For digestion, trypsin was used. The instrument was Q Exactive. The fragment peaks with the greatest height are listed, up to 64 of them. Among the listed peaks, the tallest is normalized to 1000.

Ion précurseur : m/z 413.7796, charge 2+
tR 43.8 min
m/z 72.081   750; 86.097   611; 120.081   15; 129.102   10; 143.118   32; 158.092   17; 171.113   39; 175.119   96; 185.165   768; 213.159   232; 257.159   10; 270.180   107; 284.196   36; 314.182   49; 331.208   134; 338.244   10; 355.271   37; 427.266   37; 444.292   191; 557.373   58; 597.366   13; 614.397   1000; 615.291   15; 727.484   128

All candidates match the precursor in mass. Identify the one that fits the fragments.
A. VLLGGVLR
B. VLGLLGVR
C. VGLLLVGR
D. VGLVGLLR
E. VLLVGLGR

B = VLGLLGVR. Matched b and y ions: 5 for A, 8 for B, 6 for C, 4 for D and 4 for E.

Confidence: almost certain
Labelled peaks: 175.119: y1, 331.208: y3, 444.292: y4, 557.373: y5, 614.397: y6, 727.484: y7, 213.159: b2, 270.180: b3, 158.092: y1-NH3, 257.159: y2-NH3, 314.182: y3-NH3, 427.266: y4-NH3, 597.366: y6-NH3, 185.165: a2, 143.118: internal LG-CO, 171.113: internal LG, 284.196: internal LGL, 72.081: V immonium, 86.097: L/I immonium